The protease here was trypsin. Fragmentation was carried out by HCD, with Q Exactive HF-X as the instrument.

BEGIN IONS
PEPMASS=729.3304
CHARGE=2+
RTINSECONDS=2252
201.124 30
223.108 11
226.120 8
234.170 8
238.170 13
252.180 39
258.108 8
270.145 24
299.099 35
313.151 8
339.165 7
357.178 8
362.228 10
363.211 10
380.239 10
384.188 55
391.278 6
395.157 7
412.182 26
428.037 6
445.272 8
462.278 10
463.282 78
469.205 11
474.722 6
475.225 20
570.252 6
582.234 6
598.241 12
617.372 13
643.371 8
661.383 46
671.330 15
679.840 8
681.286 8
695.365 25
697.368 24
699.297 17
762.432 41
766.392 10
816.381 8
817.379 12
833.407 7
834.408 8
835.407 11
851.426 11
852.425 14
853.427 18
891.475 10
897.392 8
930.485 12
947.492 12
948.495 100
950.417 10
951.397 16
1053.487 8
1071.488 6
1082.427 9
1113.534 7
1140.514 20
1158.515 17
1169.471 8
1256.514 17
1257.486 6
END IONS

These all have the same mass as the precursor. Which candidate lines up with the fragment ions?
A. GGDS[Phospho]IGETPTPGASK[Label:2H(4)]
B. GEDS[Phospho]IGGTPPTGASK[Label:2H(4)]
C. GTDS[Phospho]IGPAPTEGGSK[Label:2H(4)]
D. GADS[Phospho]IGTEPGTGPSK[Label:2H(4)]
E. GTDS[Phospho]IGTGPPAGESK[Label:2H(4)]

Chosen: A (GGDS[Phospho]IGETPTPGASK[Label:2H(4)]). Series b and y, matched ions: 6 for A, 3 for B, 1 for C, 1 for D and 1 for E.

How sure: 99%
Fragment matches: int. PGA at 226.120 | y2 at 238.170 | b4-98 at 299.099 | int. PGAS at 313.151 | b5-98 at 412.182 | y5-18 at 445.272 | y5 at 463.282 | b6-98 at 469.205 | y7-18 at 643.371 | y7 at 661.383 | b8-98 at 699.297 | y8 at 762.432 | y9 at 891.475 | b10-98 at 897.392 | y10-18 at 930.485 | y10 at 948.495